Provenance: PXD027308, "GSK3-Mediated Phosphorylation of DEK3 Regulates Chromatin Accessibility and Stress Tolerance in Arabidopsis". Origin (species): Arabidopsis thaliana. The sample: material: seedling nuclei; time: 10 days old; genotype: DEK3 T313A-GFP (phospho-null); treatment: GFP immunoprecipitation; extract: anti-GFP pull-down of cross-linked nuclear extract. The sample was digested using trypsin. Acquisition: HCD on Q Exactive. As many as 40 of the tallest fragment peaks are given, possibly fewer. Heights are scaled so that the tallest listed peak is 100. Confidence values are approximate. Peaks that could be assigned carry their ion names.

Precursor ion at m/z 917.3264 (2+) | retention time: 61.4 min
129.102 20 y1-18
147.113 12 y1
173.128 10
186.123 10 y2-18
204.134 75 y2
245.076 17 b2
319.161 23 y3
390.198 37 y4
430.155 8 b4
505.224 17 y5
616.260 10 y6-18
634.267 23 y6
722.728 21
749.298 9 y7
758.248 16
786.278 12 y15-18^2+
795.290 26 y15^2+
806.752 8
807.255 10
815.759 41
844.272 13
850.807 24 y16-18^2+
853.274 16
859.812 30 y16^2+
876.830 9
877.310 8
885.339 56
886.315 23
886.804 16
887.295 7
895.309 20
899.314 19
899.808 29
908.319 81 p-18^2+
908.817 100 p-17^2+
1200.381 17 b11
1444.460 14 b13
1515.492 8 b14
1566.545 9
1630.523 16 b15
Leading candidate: DEGQAEATNMDEDADGK and a potassium ion in place of a proton (+37.956 Da), position not fixed by the fragments
Confidence in the match: fairly high, 90%
Not ruled out: none found